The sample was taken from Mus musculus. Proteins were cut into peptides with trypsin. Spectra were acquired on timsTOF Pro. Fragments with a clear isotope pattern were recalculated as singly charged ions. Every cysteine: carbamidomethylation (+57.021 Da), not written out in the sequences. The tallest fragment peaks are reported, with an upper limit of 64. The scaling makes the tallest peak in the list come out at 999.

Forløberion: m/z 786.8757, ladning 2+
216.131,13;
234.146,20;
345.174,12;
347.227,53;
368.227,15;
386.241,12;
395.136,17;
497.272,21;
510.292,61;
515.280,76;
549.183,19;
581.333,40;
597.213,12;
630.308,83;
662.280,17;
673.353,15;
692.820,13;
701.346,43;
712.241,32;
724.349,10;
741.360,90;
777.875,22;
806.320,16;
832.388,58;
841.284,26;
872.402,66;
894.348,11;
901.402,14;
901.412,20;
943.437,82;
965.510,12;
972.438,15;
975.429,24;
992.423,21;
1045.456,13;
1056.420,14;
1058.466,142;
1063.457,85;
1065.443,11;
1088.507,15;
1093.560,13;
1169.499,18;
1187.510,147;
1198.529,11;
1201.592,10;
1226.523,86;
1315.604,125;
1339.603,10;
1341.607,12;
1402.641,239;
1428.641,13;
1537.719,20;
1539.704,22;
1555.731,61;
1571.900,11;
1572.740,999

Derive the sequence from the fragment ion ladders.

In neutral form, the 2+ precursor at m/z 786.8757 has a mass of 1571.737 Da.

The y ladder begins at 19.018 (water plus a proton) and is read from the C-terminus:
y2 234.146: +215.128 = a gap consistent with K + S
y3 347.227: +113.081 = L/I
y4 510.292: +163.065 = Y
y5 581.333: +71.041 = A
y6 741.360: +160.027 = C(+57.02)
y7 872.402: +131.042 = M
y8 943.437: +71.035 = A
y9 1058.466: +115.029 = D
y10 1187.510: +129.044 = E
y11 1315.604: +128.094 = K
y12 1402.641: +87.037 = S
From the final y ion to the whole peptide (MH+): 170.10 = a gap consistent with A + V, or G + L/I

From a start of one proton (1.007), the b ions read from the N-terminal end:
b(n) 386.241: +385.234 = a gap of unknown composition
b(n) 515.280: +129.039 = E
b(n) 630.308: +115.028 = D
b(n) 701.346: +71.038 = A
b(n) 832.388: +131.042 = M
b(n) 992.423: +160.035 = C(+57.02)
b(n) 1063.457: +71.034 = A
b(n) 1226.523: +163.066 = Y
b(n) 1339.603: +113.080 = L/I
Subtracting water and the last b ion from MH+: 215.13 = a gap consistent with K + S

The steps fix [gap 170.10]SKEDAMCAYL[gap 215.128], where a mass stands for residues that they leave open. Any L could be I.

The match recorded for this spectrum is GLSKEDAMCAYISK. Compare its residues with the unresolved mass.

Gap 170.10 -> GL (170.106)
Gap 215.128 -> SK (215.127)
Calculated mass 1571.732 Da; observed 1571.737 Da.

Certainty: 99%
Labelled peaks: 234.15 y2, 345.17 int(SKE), 347.23 y3, 368.23 b4-18, 386.24 b4, 395.14 int(CAY), 497.27 b5-18, 510.29 y4, 515.28 b5, 581.33 y5, 630.31 b6, 673.35 a7, 692.82 y12-18^2+, 701.35 b7, 741.36 y6, 777.88 prec-18^2+, 832.39 b8, 872.40 y7, 943.44 y8, 992.42 b9, 1045.46 b10-18, 1058.47 y9, 1063.46 b10, 1169.50 y10-18, 1187.51 y10, 1198.53 a11, 1226.52 b11, 1315.60 y11, 1339.60 b12, 1402.64 y12, 1572.74 prec